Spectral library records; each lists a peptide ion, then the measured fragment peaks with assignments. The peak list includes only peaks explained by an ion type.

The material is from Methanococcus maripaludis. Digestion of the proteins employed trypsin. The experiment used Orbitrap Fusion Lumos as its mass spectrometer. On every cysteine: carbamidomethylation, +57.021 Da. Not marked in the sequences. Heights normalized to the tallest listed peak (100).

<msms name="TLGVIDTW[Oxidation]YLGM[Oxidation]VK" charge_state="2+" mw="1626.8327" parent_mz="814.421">
<mz_array>129.101 147.112 187.143 215.138 246.181 254.149 270.181 272.160 304.130 330.166 343.233 353.218 371.228 386.239 393.215 450.237 466.301 499.322 563.320 582.217 662.386 726.384 864.456 928.457 965.504 1029.503 1080.532 1126.512 1144.529 1193.615 1239.602 1257.613 1349.704 1356.679 1413.703</mz_array>
<intensity_array>13 5 100 48 6 6 8 91 4 4 32 7 27 14 5 24 4 11 14 4 9 14 4 10 12 19 24 5 45 25 5 44 11 4 27</intensity_array>
<ion>"y1-H2O" "y1" "a2" "b2" "y2" "b3-H2O" "internal-LGV" "b3" "internal-TW[Oxidation]" "internal-IDT" "a4" "b4-H2O" "b4" "y4-CH4SO" "y3" "y4" "b5-H2O" "y5-CH4SO" "y5" "internal-DTW[Oxidation]Y" "y6-CH4SO" "y6" "y7-CH4SO" "y7" "y8-CH4SO" "y8" "y9-CH4SO" "y9-H2O" "y9" "y10-CH4SO" "y10-H2O" "y10" "y12-CH4SO" "y11" "y12"</ion>
</msms>
Reliability: fairly high, 90%